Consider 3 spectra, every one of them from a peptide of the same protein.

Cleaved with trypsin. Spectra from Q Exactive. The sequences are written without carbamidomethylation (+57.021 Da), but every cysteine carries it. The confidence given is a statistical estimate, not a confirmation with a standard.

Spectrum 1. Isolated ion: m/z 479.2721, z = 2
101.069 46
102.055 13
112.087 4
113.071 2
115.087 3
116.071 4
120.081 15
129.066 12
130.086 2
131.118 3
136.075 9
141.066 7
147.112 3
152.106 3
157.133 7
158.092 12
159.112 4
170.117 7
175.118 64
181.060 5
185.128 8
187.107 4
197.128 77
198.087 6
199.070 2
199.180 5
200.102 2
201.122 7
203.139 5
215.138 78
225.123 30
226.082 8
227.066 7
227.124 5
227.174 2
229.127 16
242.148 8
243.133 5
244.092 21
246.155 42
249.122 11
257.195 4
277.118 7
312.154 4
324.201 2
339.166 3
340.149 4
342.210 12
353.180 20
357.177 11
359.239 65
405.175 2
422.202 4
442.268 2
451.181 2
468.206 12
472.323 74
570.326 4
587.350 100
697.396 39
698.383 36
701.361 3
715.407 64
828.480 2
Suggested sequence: ELQDILAR (secure)
Ions assigned:
102.055	a1
112.087	imm R-NH3
157.133	internal LA-CO
158.092	y1-NH3
175.118	y1
185.128	internal LA
199.180	internal IL-CO
215.138	a2
225.123	b2-H2O
227.174	internal IL
229.127	y2-NH3
242.148	internal LQ
243.133	b2
244.092	internal QD
246.155	y2
342.210	y3-NH3
353.180	b3-H2O
357.177	internal LQD
359.239	y3
468.206	b4-H2O
472.323	y4
570.326	y5-NH3
587.350	y5
697.396	y6-H2O
698.383	y6-NH3
715.407	y6

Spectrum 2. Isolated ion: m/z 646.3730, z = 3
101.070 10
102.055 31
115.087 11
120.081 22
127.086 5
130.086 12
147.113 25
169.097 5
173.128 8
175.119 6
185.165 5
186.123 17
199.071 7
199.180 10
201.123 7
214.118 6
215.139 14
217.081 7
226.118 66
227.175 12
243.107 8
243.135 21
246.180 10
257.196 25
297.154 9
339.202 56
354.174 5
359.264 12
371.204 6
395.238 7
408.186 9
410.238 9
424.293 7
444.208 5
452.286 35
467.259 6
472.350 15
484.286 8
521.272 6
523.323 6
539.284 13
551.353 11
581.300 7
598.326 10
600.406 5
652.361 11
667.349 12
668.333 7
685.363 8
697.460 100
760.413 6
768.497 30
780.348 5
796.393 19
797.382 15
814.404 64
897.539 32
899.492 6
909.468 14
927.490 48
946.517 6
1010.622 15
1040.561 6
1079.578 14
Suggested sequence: KNQLNSEILEAPQLLVK (secure)
Ions assigned:
101.070	imm Q
102.055	imm E
130.086	y1-NH3
147.113	y1
169.097	internal AP
199.071	internal SE-H2O
199.180	internal IL-CO
215.139	internal EI-CO
217.081	internal SE
226.118	b2-NH3
227.175	internal IL
243.107	internal NQ
243.135	internal EI
246.180	y2
297.154	internal APQ
339.202	internal PQL
354.174	b3-NH3
359.264	y3
371.204	b3
410.238	internal APQL
444.208	internal LNSE
452.286	internal PQLL
467.259	b4-NH3
472.350	y4
484.286	b4
551.353	internal PQLLV
581.300	b5-NH3
598.326	b5
600.406	y5
667.349	b6-H2O
668.333	b6-NH3
685.363	b6
697.460	y6
768.497	y7
796.393	b7-H2O
797.382	b7-NH3
814.404	b7
897.539	y8
899.492	a8
909.468	b8-H2O
927.490	b8
1010.622	y9
1040.561	b9

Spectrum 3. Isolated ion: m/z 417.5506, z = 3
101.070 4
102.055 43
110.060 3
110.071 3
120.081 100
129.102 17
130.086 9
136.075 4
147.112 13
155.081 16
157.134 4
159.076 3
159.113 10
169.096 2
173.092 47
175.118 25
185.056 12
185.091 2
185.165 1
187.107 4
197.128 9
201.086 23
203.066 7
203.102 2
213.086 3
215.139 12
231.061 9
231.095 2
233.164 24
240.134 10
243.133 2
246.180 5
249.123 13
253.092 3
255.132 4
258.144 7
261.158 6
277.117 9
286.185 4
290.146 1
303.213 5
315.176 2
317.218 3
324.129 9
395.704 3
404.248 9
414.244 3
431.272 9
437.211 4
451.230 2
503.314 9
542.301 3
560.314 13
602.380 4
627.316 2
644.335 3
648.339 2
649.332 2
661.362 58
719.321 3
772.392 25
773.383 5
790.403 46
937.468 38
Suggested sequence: AELFETEQKR (secure)
Ions assigned:
101.070	imm Q
102.055	imm E
120.081	imm F
173.092	a2
175.118	y1
201.086	b2
203.102	internal ET-CO
213.086	internal ET-H2O
215.139	internal EL-CO
231.095	internal ET
233.164	internal LF-CO
243.133	internal EL
249.123	internal FE-CO
261.158	internal LF
277.117	internal FE
286.185	y2-NH3
303.213	y2
395.704	y6++
414.244	y3-NH3
431.272	y3
542.301	y4-H2O
560.314	y4
644.335	y5-NH3
661.362	y5
772.392	y6-H2O
773.383	y6-NH3
790.403	y6
937.468	y7

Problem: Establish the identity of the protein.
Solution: C4-type zinc ribbon domain-containing protein (HMPREF9195_02183, A0AA87NQI1, Treponema medium).

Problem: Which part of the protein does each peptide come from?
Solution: ELQDILAR (12-19), KNQLNSEILEAPQLLVK (20-36), AELFETEQKR (67-76).

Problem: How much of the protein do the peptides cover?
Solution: Coverage by residue: 35 of 274 (13%).